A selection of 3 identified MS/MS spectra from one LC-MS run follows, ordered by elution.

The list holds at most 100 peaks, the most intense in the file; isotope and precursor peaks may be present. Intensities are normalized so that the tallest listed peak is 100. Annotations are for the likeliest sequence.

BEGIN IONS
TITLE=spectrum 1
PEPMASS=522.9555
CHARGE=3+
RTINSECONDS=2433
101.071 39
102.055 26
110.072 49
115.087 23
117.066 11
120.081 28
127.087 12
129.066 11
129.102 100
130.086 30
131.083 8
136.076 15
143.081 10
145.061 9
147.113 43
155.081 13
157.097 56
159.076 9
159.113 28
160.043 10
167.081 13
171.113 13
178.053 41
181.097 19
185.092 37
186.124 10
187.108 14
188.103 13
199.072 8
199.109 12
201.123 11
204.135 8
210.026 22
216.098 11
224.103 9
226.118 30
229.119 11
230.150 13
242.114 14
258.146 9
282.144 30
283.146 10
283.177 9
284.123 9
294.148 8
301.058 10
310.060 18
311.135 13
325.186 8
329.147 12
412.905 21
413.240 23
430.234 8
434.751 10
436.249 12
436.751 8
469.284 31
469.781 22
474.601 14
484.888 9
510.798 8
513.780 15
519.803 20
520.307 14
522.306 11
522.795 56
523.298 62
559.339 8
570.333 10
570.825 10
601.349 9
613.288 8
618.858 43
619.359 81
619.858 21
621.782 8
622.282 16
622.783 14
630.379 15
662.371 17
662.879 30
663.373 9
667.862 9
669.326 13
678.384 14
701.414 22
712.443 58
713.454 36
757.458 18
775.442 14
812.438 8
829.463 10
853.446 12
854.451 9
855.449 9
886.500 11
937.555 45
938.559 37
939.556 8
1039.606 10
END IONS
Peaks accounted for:
147.113 y1
712.443 y6
937.555 y8
469.284 y8++
519.803 y9++
570.333 y10++
618.858 y11++
662.371 y12++
145.061 b2
242.114 b3
329.147 b4
129.102 y1-H2O
130.086 y1-NH3
258.146 y2-NH3
510.798 y9-H2O++
224.103 b3-H2O
311.135 b4-H2O
117.066 a2
282.144 int. PSP
101.071 imm Q
283.146 int. PSP M+1
520.307 y9++ M+1
619.359 y11++ M+1
619.858 y11++ M+2
938.559 y8 M+1
939.556 y8 M+2
Candidate: SGPSPTTPQPLRAQK with an M+2 precursor (confidence 99%)
Taxon: Homo sapiens

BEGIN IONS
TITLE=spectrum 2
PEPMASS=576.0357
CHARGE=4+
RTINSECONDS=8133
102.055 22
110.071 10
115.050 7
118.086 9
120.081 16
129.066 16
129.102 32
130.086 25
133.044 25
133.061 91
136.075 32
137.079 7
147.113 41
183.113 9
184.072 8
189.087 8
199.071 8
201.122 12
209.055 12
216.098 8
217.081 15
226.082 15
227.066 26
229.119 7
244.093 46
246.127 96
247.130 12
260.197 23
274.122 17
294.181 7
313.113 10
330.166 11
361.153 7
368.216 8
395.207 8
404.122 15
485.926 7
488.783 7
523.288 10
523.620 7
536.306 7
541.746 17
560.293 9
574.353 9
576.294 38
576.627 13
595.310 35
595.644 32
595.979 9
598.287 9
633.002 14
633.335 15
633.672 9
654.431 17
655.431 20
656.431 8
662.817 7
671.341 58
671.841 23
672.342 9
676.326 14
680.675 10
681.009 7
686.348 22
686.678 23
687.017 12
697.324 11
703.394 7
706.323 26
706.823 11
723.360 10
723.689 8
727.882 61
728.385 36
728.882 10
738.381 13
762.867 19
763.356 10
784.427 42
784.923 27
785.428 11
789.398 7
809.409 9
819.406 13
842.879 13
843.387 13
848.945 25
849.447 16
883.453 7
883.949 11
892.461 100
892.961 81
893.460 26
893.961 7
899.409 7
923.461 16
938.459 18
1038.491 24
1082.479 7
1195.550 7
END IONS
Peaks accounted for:
147.113 y1
260.197 y2
574.353 y5
703.394 y6
671.341 y11++
727.882 y12++
784.427 y13++
523.288 y13+++
848.945 y14++
892.461 y15++
595.310 y15+++
633.002 y16+++
686.348 y17+++
244.093 b2
404.122 b3
129.102 y1-H2O
130.086 y1-NH3
883.453 y15-H2O++
883.949 y15-NH3++
226.082 b2-H2O
227.066 b2-NH3
216.098 a2
183.113 int. IS-H2O
189.087 int. SE-CO
199.071 int. SE-H2O
201.122 int. IS
217.081 int. SE
246.127 int. C[Carbamidomethyl]I-CO
274.122 int. C[Carbamidomethyl]I
330.166 int. ISE
361.153 int. C[Carbamidomethyl]IS
102.055 imm E
110.071 imm H
133.044 imm C(cam)
247.130 int. C[Carbamidomethyl]I-CO M+1
523.620 y13+++ M+1
595.644 y15+++ M+1
595.979 y15+++ M+2
633.335 y16+++ M+1
633.672 y16+++ M+2
671.841 y11++ M+1
672.342 y11++ M+2
686.678 y17+++ M+1
687.017 y17+++ M+2
728.385 y12++ M+1
728.882 y12++ M+2
784.923 y13++ M+1
785.428 y13++ M+2
849.447 y14++ M+1
892.961 y15++ M+1
893.460 y15++ M+2
893.961 y15++ M+3
Candidate: DQC[Carbamidomethyl]ISELISRHEEESNILK with an M+1 precursor (confidence 99%)
Taxon: Homo sapiens

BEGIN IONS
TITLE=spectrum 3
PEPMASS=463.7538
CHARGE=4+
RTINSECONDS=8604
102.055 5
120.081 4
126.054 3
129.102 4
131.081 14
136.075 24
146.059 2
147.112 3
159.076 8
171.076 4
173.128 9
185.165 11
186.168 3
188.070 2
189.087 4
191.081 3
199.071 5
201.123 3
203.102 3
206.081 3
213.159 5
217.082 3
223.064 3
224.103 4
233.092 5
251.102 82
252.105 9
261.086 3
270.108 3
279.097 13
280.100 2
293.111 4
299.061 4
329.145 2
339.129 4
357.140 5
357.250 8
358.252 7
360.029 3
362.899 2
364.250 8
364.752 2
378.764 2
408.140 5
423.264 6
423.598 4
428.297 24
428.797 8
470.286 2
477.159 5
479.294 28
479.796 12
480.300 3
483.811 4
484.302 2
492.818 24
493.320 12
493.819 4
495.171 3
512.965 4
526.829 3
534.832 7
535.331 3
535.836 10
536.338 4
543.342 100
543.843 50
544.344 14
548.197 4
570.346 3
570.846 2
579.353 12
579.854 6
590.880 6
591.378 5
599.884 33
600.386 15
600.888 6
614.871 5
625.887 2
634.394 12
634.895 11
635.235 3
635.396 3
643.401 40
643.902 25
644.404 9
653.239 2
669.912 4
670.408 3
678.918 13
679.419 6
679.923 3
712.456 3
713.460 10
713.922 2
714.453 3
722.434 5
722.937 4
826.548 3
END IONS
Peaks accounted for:
147.112 y1
378.764 y6++
428.297 y7++
492.818 y8++
543.342 y9++
599.884 y10++
643.401 y11++
678.918 y12++
722.434 y13++
279.097 b2
408.140 b3
495.171 b4
653.239 b6
129.102 y1-H2O
483.811 y8-H2O++
484.302 y8-NH3++
534.832 y9-NH3++
590.880 y10-H2O++
634.394 y11-H2O++
669.912 y12-H2O++
713.922 y13-NH3++
261.086 b2-H2O
477.159 b4-H2O
548.197 b5-H2O
251.102 a2
131.081 int. SA-CO
159.076 int. SA
173.128 int. SL-CO
189.087 int. ES-CO
199.071 int. ES-H2O
201.123 int. SL
217.082 int. ES
293.111 int. YE
102.055 imm E
136.075 imm Y
252.105 a2 M+1
280.100 b2 M+1
428.797 y7++ M+1
493.320 y8++ M+1
493.819 y8++ M+2
535.331 y9-NH3++ M+1
543.843 y9++ M+1
544.344 y9++ M+2
591.378 y10-H2O++ M+1
600.386 y10++ M+1
600.888 y10++ M+2
634.895 y11-H2O++ M+1
635.396 y11-H2O++ M+2
643.902 y11++ M+1
644.404 y11++ M+2
670.408 y12-H2O++ M+1
679.419 y12++ M+1
679.923 y12++ M+2
722.937 y13++ M+1
Candidate: DYESASLTEVRALLRK with an M+1 precursor (confidence 99%)
Taxon: Homo sapiens

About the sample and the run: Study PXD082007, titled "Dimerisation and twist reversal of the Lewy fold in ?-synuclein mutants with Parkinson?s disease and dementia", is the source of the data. Organism: Homo sapiens. The sample: material: brain; extract: sarkosyl-insoluble fraction; method: label-free LC-MS/MS, Q Exactive Plus. The digesting enzyme was trypsin. Tandem mass spectra were obtained by HCD.